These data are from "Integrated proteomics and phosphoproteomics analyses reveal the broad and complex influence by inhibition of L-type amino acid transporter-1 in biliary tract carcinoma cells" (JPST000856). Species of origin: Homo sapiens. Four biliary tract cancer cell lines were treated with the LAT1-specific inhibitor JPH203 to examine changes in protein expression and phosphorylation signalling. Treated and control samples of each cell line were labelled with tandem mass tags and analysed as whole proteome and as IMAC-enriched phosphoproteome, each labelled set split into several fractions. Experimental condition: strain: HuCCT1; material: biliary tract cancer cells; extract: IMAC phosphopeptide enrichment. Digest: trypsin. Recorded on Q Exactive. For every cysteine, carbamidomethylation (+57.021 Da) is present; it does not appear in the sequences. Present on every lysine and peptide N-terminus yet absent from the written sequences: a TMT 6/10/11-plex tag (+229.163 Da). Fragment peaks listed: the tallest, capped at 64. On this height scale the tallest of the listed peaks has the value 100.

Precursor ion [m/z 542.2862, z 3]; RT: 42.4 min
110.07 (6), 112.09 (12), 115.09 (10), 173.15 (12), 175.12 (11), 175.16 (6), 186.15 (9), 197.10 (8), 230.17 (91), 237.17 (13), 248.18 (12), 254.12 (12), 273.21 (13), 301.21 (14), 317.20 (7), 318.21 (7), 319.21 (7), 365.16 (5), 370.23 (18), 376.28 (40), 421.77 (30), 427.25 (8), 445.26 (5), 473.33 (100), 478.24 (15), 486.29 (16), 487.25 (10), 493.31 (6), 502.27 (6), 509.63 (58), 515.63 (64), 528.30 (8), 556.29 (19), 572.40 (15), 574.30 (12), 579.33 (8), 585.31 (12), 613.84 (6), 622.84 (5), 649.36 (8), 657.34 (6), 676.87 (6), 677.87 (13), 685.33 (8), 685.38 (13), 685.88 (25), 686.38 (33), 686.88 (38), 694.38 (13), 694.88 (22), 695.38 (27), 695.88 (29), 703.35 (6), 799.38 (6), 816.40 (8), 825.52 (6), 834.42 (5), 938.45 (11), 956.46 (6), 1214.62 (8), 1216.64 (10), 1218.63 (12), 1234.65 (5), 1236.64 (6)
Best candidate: AS[Phospho]GEEGGRVPK
Est. probability: 99%
Calculated mass: 1623.8387 Da
Share of listed intensity explained: 47%
Taxon: Homo sapiens
Termini: one end was not made by the enzyme
Fragment assignments:
* 112.09 = R-17 immonium
* 230.17 = cleaved tag
* 237.17 = y2^2
* 273.21 = a1
* 301.21 = b1
* 370.23 = b2-98
* 376.28 = y1
* 421.77 = y6^2
* 427.25 = b3-98
* 473.33 = y2
* 478.24 = b8-98^2
* 486.29 = y7^2
* 509.63 = precursor-98^3
* 556.29 = b4-98
* 572.40 = y3
* 579.33 = y9^2
* 613.84 = y10-98^2
* 685.33 = b5-98
* 799.38 = b7-98
* 825.52 = y6-17